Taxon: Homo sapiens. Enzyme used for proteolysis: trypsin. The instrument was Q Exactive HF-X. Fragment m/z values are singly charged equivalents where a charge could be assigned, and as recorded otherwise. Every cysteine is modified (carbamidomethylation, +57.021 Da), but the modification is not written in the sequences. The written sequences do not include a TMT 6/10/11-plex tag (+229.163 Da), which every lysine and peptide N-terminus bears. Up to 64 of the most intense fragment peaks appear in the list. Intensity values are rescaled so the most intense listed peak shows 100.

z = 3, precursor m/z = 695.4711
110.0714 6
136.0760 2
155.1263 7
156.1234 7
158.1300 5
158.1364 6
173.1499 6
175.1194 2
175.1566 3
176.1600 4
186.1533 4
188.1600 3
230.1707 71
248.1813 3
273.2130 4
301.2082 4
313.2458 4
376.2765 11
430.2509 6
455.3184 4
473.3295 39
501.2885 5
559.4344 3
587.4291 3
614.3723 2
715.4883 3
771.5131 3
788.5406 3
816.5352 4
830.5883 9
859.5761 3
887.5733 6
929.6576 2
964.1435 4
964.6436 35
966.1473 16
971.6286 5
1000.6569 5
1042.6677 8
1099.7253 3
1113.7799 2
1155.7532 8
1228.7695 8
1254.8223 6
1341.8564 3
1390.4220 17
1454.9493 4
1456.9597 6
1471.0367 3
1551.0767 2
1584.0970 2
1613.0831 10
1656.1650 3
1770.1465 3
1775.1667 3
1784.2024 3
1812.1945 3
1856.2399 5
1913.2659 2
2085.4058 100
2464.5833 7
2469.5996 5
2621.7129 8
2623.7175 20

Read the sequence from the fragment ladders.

Precursor record: m/z 695.4711 | charge 3+ | neutral mass 2083.391 Da.

y ladder (C-terminus first), start = water + proton (19.018):
y1 376.2765: +357.2587 = K(+229.16)
y2 473.3295: +97.0530 = P
y3 830.5883: +357.2588 = K(+229.16)
y4 929.6576: +99.0693 = V
y6 1113.7799: +184.1223 = perhaps A + L/I (order unknown)
y7 1471.0367: +357.2568 = K(+229.16)
y ion 1784.2024: +313.1657 = a gap, left open
From the last y ion to the intact peptide (MH+): 300.20 = A with the terminal +229.16

b series read N-terminus first; origin at a proton (1.007):
b1 301.2082: +300.2009 = A with the terminal +229.16
b2 430.2509: +129.0427 = E
b3 501.2885: +71.0376 = A
b4 614.3723: +113.0838 = L/I
b5 971.6286: +357.2563 = K(+229.16)
b6 1042.6677: +71.0391 = A
b7 1155.7532: +113.0855 = L/I
b8 1254.8223: +99.0691 = V
Taking water and the last b ion from MH+ leaves 811.57 = a gap, left open

The matched peptide reads AEAIKALVKPK and has a calculated mass of 2083.390 Da. These steps cannot tell L from I.

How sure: 0.99
Ion assignments: y1 at 376.28 | y2 at 473.33 | y3 at 830.59 | y4 at 929.66 | y6 at 1113.78 | y7 at 1471.04 | y10 at 1784.20 | b1 at 301.21 | b2 at 430.25 | b3 at 501.29 | b4 at 614.37 | b5 at 971.63 | b6 at 1042.67 | b7 at 1155.75 | b8 at 1254.82 | y2-H2O at 455.32 | a1 at 273.21 | tag ion at 230.17